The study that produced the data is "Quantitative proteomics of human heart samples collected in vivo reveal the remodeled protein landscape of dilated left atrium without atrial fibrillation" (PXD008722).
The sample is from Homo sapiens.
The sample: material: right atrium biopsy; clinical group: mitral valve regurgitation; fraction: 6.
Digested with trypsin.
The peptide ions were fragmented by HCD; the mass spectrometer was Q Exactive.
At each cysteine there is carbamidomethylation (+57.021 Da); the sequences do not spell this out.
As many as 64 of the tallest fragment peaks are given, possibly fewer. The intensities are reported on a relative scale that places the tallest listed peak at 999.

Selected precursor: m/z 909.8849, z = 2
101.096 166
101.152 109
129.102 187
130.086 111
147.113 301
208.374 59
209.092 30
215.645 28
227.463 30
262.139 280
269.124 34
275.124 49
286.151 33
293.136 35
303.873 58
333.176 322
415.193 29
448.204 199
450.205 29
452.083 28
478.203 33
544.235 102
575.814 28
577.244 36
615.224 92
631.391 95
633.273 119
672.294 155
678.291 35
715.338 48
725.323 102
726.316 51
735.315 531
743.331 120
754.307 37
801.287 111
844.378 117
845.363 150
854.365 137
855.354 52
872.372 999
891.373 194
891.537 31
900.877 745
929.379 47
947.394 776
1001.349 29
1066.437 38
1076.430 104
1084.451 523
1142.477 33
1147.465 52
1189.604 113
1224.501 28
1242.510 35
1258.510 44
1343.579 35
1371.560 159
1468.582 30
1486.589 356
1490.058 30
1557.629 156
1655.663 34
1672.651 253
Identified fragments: 129.102 is y1-H2O | 130.086 is y1-NH3 | 147.113 is y1 | 262.139 is y2 | 269.124 is b2-NH3 | 286.151 is b2 | 333.176 is y3 | 415.193 is b3 | 448.204 is y4 | 544.235 is b4 | 577.244 is y5 | 615.224 is int(PDGTED) | 672.294 is b5 | 678.291 is y6 | 715.338 is a6 | 725.323 is b6-H2O | 735.315 is y7 | 743.331 is b6 | 844.378 is a7 | 845.363 is y15++ | 854.365 is b7-H2O | 855.354 is b7-NH3 | 872.372 is b7 | 900.877 is precursor-H2O++ | 929.379 is y9-H2O | 947.394 is y9 | 1066.437 is b9-H2O | 1076.430 is y10 | 1084.451 is b9 | 1147.465 is y11 | 1224.501 is b11-H2O | 1242.510 is b11 | 1258.510 is y12-NH3 | 1371.560 is b12 | 1468.582 is b13-H2O | 1486.589 is b13 | 1557.629 is b14 | 1672.651 is b15
Plausible peptides:
1. Q[+0.9840]REEQAEPDGTEDADK | firm, 99%
Elemental formula: C71H111N21O35
Precursor mass error: +0.1 ppm
Backbone bonds with an ion: 14 of 15
Protein: Myosin-6 (MYH6, P13533)
Organism: Homo sapiens
Precursor neutral mass: 1817.755 Da
Order not shown by the fragments: P8-D9